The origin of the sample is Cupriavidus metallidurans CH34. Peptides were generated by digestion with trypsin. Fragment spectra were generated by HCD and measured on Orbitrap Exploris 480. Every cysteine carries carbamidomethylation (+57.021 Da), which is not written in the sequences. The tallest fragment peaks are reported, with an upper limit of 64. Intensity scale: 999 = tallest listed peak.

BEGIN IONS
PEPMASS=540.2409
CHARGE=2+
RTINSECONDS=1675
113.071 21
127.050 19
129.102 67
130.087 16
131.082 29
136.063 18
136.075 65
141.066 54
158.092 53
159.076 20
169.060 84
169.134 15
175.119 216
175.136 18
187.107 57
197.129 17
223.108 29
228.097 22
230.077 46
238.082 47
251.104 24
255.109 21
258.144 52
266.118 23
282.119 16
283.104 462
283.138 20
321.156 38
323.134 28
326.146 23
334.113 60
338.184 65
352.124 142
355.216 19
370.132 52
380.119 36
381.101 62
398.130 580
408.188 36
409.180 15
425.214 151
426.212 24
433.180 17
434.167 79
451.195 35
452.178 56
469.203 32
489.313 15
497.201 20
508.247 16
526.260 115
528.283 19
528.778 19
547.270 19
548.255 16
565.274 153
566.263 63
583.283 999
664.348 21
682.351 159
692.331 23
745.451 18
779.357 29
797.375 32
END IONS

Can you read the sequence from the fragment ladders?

In neutral form, the 2+ precursor at m/z 540.2409 has a mass of 1078.467 Da.

y ladder from the C-terminus, baseline water + proton = 19.018:
y1 175.119: +156.101 = R
y2 338.184: +163.065 = Y
y3 425.214: +87.030 = S
y4 526.260: +101.046 = T
y5 583.283: +57.023 = G
y6 682.351: +99.068 = V
y7 797.375: +115.024 = D
Spacing between the final y ion and MH+: 282.10 = unidentified residues

b series, read from the N-terminus, beginning at a proton (1.007):
b 169.060: +168.053 = unidentified residues
b 283.104: +114.044 = N
b 398.130: +115.026 = D
b 497.201: +99.071 = V

Combined: [gap 168.053]NDVGTSYR. These steps give only the mass of each gap.

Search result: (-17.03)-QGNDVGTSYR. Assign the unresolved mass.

(-17.03)-QG accounts for the 168.053 gap (calc. 168.053).
Its calculated mass is 1078.468 Da, and the precursor gives 1078.467.

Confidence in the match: very high
Assigned peaks: 131.08 (internal GT-CO), 136.08 (immonium Y), 141.07 (a2+), 158.09 (y1-NH3+), 159.08 (internal GT), 169.06 (b2+), 175.12 (y1+), 223.11 (internal SY-CO), 230.08 (internal ND), 251.10 (internal SY), 255.11 (a3+), 258.14 (internal VGT), 283.10 (b3+), 283.14 (y5-H2O++), 321.16 (y2-NH3+), 338.18 (y2+), 370.13 (a4+), 380.12 (b4-H2O+), 381.10 (b4-NH3+), 398.13 (b4+), 408.19 (y3-NH3+), 425.21 (y3+), 469.20 (a5+), 497.20 (b5+), 508.25 (y4-H2O+), 526.26 (y4+), 565.27 (y5-H2O+), 583.28 (y5+), 682.35 (y6+), 797.38 (y7+)